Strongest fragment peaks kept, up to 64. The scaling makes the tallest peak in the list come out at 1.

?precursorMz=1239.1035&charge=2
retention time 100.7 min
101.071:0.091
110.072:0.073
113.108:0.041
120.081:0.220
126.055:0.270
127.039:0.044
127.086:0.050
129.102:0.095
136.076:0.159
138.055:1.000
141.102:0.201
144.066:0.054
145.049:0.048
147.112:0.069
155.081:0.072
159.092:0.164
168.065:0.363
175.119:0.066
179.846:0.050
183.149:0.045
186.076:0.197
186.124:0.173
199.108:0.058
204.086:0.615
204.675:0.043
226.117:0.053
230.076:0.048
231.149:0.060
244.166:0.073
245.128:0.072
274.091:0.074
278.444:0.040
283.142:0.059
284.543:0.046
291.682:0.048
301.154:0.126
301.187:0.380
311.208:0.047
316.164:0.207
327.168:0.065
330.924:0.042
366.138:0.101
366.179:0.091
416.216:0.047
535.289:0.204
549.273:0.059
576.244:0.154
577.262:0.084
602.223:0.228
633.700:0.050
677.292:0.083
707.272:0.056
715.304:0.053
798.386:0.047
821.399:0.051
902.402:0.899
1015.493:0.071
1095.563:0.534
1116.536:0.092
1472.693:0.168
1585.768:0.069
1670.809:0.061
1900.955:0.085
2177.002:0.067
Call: K[+57.0215]DEFPFALEVQTLPQTC[+57.0215]DGPK, 60% / [+57.0215]-KDEFPFALEVQTLPQTC[+57.0215]DGPK, 25%
From protein: Alpha-2-macroglobulin (A2M, Q7SIH1); Location: 1373-1393; Measured neutral mass: 2476.192 Da
Peak annotations (top candidate): 147.112 y1 | 244.166 y2 | 301.187 y3 | 416.216 y4 | 576.244 y5 | 677.292 y6 | 902.402 y8 | 1015.493 y9 | 1116.536 y10 | 1472.693 y13 | 1585.768 y14 | 1900.955 y17 | 301.154 b2 | 577.262 b4 | 2177.002 b18 | 129.102 y1-H2O | 283.142 b2-H2O | 316.164 internal-PFA | 327.168 internal-PQT | 602.223 internal-PQTC[+57.0215]D | 101.071 imm Q | 120.081 imm F

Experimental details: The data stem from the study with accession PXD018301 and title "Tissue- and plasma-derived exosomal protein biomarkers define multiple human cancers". Species listed for the study: Homo sapiens and Mus musculus. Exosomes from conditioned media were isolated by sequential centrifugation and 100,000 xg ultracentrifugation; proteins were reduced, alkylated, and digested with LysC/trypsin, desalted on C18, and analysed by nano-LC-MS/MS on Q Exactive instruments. Recorded for this sample: strain: Pan02 (pancreatic cancer cell line); material: exosomes from cell culture supernatant; extract: sequential ultracentrifugation, tryptic digest. Proteins were subjected to digestion with trypsin. MS2 fragmentation method: HCD.